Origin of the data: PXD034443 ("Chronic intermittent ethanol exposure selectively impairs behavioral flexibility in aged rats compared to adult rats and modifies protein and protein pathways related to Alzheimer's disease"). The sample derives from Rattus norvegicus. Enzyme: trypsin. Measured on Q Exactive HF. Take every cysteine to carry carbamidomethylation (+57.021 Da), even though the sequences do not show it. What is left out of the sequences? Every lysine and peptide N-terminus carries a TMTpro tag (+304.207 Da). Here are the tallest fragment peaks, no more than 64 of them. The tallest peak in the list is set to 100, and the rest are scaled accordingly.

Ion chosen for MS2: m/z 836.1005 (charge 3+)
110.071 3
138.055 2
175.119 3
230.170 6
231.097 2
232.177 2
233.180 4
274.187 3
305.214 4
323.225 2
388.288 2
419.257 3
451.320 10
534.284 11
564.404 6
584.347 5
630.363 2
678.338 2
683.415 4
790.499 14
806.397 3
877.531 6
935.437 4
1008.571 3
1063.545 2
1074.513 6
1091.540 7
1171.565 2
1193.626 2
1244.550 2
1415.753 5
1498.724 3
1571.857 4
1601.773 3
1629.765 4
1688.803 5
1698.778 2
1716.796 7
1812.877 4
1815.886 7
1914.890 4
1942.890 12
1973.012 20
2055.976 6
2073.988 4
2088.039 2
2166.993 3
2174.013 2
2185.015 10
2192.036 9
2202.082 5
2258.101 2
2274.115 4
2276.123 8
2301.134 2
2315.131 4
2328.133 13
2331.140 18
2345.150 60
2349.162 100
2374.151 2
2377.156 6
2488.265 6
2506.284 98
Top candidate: NDGSQERPYFMSPELK
Confidence: almost certain
Modified residues: only the fixed ones
Theoretical neutral mass: 2505.2819 Da
Precursor mass error: -0.9 ppm
Matched intensity: 45%
Protein match: Choline transporter-like protein (Slc44a2, A0A8L2QQY0)
Protein positions: 677-692
Order not fixed by the main ion series: G3-S4, P8-F10, P13-E14
Peaks accounted for: intact tag (305.214) | b1+ (419.257) | y1+ (451.320) | b2+ (534.284) | y2+ (564.404) | b4+ (678.338) | y4+ (790.499) | b5+ (806.397) | y5+ (877.531) | b6+ (935.437) | y6+ (1008.571) | a7+ (1063.545) | b7-NH3+ (1074.513) | b7+ (1091.540) | b8-NH3+ (1171.565) | y9+ (1415.753) | b10+ (1498.724) | y10+ (1571.857) | a11+ (1601.773) | b11+ (1629.765) | a12+ (1688.803) | b12-H2O+ (1698.778) | b12+ (1716.796) | a14+ (1914.890) | b14+ (1942.890) | y14+ (1973.012) | b15+ (2055.976) | y15+ (2088.039) | prec+ (2506.284)